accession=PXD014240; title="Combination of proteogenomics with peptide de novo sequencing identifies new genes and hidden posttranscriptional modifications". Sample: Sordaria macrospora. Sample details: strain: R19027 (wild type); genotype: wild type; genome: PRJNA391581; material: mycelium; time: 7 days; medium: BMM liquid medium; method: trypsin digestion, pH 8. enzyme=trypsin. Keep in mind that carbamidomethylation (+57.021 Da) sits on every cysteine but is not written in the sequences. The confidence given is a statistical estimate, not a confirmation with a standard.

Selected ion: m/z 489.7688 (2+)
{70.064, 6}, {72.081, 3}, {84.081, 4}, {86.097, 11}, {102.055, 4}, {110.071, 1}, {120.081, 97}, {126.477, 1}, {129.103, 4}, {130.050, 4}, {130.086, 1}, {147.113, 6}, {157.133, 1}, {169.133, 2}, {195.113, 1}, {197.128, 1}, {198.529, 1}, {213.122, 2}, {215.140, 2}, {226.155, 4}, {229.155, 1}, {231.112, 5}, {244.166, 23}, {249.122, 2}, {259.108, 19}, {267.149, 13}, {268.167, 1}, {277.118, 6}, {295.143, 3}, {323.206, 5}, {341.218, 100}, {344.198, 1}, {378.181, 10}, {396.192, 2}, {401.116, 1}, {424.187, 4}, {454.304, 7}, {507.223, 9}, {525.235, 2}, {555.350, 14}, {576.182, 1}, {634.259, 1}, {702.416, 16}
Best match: [Acetyl]-SFFTLPPK - 0.99
Formula: C49H71N9O12 | Calculated mass: 977.5222 Da | Mass error: +0.8 ppm | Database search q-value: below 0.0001 | Source protein: RNA helicase (SMACR_09221, A0A8S8ZEX8) | Organism: Sordaria macrospora | Neutral mass: 977.523 Da | Order taken from the database: none
Peak annotations:
| m/z | ion |
|---|---|
| 70.06 | immonium P |
| 84.08 | immonium K-NH3 |
| 86.10 | immonium L/I |
| 102.06 | a1 |
| 120.08 | immonium F |
| 129.10 | y1-H2O |
| 130.05 | b1 |
| 130.09 | y1-NH3 |
| 147.11 | y1 |
| 195.11 | internal PP |
| 197.13 | internal TL-H2O |
| 215.14 | internal TL |
| 226.16 | y2-H2O |
| 244.17 | y2 |
| 249.12 | a2 |
| 259.11 | b2-H2O |
| 267.15 | internal FF-CO |
| 277.12 | b2 |
| 295.14 | internal FF |
| 323.21 | y3-H2O |
| 341.22 | y3 |
| 396.19 | a3 |
| 424.19 | b3 |
| 454.30 | y4 |
| 507.22 | b4-H2O |
| 525.24 | b4 |
| 555.35 | y5 |
| 702.42 | y6 |